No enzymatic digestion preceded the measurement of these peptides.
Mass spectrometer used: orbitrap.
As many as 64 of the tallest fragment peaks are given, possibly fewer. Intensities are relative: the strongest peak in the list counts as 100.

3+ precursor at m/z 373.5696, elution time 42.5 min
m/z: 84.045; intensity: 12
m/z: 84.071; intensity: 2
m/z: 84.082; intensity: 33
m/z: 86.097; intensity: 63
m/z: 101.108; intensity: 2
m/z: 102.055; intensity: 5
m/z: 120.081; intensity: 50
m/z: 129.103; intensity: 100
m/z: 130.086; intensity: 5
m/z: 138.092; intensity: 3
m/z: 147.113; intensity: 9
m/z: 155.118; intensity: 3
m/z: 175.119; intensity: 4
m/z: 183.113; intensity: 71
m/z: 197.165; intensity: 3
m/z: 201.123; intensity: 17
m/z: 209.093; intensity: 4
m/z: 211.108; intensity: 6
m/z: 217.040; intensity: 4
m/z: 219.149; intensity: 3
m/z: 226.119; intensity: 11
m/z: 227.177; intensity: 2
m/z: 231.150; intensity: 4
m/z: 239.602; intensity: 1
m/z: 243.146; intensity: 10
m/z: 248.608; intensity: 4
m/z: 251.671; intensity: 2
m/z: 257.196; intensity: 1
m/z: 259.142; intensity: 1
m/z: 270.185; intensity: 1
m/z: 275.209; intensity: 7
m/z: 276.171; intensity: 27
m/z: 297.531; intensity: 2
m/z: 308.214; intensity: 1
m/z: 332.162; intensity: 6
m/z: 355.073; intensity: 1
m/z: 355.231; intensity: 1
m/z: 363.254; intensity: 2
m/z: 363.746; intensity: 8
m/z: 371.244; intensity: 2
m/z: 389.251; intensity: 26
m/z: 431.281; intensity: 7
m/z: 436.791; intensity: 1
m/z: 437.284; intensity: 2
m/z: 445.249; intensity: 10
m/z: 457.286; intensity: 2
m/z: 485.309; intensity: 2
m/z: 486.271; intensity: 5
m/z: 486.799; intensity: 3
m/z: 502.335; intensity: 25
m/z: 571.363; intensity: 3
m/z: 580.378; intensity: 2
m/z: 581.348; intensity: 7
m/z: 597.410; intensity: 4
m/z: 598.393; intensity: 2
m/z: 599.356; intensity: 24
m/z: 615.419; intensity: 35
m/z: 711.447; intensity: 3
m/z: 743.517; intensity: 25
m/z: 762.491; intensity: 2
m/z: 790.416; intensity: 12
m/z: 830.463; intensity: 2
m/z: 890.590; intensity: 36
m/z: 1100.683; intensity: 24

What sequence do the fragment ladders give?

The precursor appears at m/z 373.5696 with charge 3+; its neutral mass is 1117.687 Da.

y series, reading in from the C-terminus, initial value water plus a proton (19.018):
y1 147.113: +128.095 = K
y2 275.209: +128.096 = K
y3 389.251: +114.042 = N
y4 502.335: +113.084 = L/I
y5 615.419: +113.084 = L/I
y6 743.517: +128.098 = K
y7 890.590: +147.073 = F
Gap between the last y ion and the whole peptide (MH+): 228.10 = possibly D + L/I, or E + V, or M + P, or N + N

Sequence with mass gaps: {228.10}FKLLNKK. Each L may be isoleucine.

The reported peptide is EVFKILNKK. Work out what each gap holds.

228.10: EV, 228.111 by calculation
Peptide mass: 1117.686 Da (calculated).

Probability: 0.99
Explained peaks: [(147.113, "y1"), (275.209, "y2"), (389.251, "y3"), (502.335, "y4"), (251.671, "y4++"), (615.419, "y5"), (308.214, "y5++"), (743.517, "y6"), (890.590, "y7"), (297.531, "y7+++"), (486.799, "b8++"), (129.103, "y1-H2O"), (130.086, "y1-NH3"), (257.196, "y2-H2O"), (371.244, "y3-H2O"), (485.309, "y4-NH3"), (598.393, "y5-NH3"), (363.746, "y6-NH3++"), (437.284, "y7-NH3++"), (211.108, "b2-H2O"), (486.271, "b4-H2O"), (599.356, "b5-H2O"), (102.055, "a1"), (201.123, "a2"), (227.177, "internal IL"), (243.146, "internal NK"), (276.171, "internal FK"), (84.045, "imm. E-H2O"), (84.082, "imm. K-NH3"), (86.097, "imm. L/I"), (101.108, "imm. K"), (120.081, "imm. F")]